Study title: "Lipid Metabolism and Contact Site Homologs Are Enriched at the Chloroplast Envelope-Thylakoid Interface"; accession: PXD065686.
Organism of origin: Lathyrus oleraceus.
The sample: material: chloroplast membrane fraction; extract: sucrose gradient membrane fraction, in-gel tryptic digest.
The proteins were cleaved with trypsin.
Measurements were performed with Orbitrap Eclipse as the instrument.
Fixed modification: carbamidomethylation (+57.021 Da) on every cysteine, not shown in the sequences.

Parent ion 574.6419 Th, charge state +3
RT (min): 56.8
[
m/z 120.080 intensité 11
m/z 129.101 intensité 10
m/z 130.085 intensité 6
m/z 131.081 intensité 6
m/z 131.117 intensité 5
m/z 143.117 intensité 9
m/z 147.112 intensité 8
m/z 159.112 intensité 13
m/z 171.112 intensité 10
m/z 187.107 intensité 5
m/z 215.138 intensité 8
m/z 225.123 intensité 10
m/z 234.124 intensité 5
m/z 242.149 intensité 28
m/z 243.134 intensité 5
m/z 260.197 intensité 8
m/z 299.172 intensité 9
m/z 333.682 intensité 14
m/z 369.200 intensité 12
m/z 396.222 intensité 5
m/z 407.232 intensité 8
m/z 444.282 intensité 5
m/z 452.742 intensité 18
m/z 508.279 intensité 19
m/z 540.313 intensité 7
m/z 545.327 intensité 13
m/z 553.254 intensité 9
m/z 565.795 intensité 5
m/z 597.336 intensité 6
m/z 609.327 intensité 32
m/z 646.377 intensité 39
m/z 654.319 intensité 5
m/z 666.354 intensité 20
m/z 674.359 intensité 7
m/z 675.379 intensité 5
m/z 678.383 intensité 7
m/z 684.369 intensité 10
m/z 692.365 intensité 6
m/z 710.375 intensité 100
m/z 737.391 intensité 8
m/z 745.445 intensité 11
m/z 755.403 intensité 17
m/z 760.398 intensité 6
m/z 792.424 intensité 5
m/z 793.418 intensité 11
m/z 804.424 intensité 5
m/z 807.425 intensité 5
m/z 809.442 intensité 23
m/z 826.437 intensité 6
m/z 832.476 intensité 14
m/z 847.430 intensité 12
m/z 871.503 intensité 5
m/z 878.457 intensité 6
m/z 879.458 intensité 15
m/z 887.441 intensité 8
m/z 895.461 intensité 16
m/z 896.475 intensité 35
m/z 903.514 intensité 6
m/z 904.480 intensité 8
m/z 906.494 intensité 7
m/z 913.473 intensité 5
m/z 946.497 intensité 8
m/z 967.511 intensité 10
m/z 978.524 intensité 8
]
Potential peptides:
1) IQLGQGSAASVTTTM[+15.9949]LK: confident, 99%
Molecular formula: C72H128N20O26S; Precursor error: +0.5 ppm; From protein: Uncharacterized protein (KIW84_071829, A0A9D4ZU85); Location: 46-62; Protein's organism: Pisum sativum; Stretches of unproven order: I1-Q2, L3-Q5
Ions assigned:
129.101	y1-H2O
130.085	y1-NH3
143.117	internal LG-CO
147.112	y1
159.112	internal SV-CO
171.112	internal LG
187.107	internal SV
225.123	b2-NH3
242.149	b2
260.197	y2
299.172	internal QLG
396.222	y7-H2O^2+
407.232	y3
444.282	y4-CH4SO
508.279	y4
540.313	b5
545.327	y5-CH4SO
597.336	b6
609.327	y5
646.377	y6-CH4SO
666.354	b7-H2O
684.369	b7
692.365	y6-H2O
710.375	y6
737.391	b8-H2O
745.445	y7-CH4SO
755.403	b8
809.442	y7
826.437	b9
832.476	y8-CH4SO
878.457	y8-H2O
895.461	b10-H2O
896.475	y8
903.514	y9-CH4SO
913.473	b10
967.511	y9